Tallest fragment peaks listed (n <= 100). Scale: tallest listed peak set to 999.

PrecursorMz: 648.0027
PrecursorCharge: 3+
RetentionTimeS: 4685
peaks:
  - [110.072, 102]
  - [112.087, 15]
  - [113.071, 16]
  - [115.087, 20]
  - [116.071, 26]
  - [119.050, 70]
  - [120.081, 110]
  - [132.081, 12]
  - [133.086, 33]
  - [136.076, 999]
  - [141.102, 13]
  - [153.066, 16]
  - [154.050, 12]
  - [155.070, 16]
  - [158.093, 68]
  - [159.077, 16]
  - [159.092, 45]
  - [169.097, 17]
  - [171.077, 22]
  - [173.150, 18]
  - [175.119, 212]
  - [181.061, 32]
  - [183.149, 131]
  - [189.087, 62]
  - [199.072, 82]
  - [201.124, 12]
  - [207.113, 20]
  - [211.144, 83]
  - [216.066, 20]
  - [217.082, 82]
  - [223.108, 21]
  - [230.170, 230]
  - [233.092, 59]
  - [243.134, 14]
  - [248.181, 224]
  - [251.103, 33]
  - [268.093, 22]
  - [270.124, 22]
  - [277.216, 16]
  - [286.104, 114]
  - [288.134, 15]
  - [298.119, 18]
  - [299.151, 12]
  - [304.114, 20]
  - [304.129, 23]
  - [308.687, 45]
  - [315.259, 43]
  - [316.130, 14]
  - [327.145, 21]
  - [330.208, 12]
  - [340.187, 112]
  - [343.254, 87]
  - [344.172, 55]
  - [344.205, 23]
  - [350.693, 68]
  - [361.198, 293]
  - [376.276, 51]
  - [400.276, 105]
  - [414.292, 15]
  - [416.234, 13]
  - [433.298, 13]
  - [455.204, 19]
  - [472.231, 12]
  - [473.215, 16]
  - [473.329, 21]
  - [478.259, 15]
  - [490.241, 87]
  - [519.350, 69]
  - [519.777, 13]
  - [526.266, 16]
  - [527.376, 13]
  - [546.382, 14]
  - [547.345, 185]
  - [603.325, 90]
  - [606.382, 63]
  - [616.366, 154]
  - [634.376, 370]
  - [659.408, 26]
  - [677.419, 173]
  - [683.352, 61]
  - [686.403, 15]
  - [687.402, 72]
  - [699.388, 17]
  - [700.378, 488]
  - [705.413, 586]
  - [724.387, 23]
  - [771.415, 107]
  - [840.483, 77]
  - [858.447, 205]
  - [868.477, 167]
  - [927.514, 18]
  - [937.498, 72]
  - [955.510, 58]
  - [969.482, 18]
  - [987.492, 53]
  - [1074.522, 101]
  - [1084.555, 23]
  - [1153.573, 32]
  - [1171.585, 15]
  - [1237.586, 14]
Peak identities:
mz,ion
175.119,y1+ +R
361.198,y2+ +W
490.241,y3+ +E
603.325,y4+ +L
700.378,y5+ +P
350.693,y5++
771.415,y6+ +A
858.447,y7+ +S
987.492,y8+ +E
1074.522,y9+ +S
1237.586,y10+ +Y
343.254,b1+ +[+229.1629]-L
400.276,b2+ +G
547.345,b3+ +F
634.376,b4+ +S
705.413,b5+ +A
868.477,b6+ +Y
955.510,b7+ +S
1084.555,b8+ +E
1171.585,b9+ +S
158.093,y1-NH3+
344.172,y2-NH3+
472.231,y3-H2O+
473.215,y3-NH3+
683.352,y5-NH3+
969.482,y8-H2O+
616.366,b4-H2O+
687.402,b5-H2O+
937.498,b7-H2O+
1153.573,b9-H2O+
315.259,a1+
519.350,a3+
606.382,a4+
677.419,a5+
840.483,a6+
927.514,a7+
141.102,AP-CO internal
159.077,SA internal
169.097,AP internal
183.149,PL-CO internal
189.087,SE-CO internal
199.072,SE-H2O internal
211.144,PL internal
217.082,SE internal
223.108,YS-CO internal
233.092,YS-H2O internal
243.134,LE internal
251.103,YS internal
286.104,SES-H2O internal
288.134,EW-CO internal
298.119,EW-H2O internal
304.114,SES internal
316.130,EW internal
340.187,PLE internal
526.266,PLEW internal
112.087,immonium R-NH3
120.081,immonium F
136.076,immonium Y
159.092,immonium W
230.170,intact tag
Top hit: [+229.1629]-LGFSAYSESAPLEWR - high
Modifications: a TMT 6/10/11-plex tag on the N-terminus
Chemical formula: C87[13C]4H133N20[15N]O26
Share of listed intensity explained: 85%
Bond coverage: 14 of 14
Neutral mass: 1940.986 Da
Order taken from the database: none

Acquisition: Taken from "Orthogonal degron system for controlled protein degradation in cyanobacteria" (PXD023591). The sample under study is from Synechococcus elongatus PCC 7942 = FACHB-805. Sample details: strain: PCC 7942; method: TMT labelling, nanoLC-MS/MS Q Exactive HF-X, HCD DDA; mixed conditions: uninduced, 2 h induced, 4 h induced degron system (3 replicates each). Protease used: trypsin.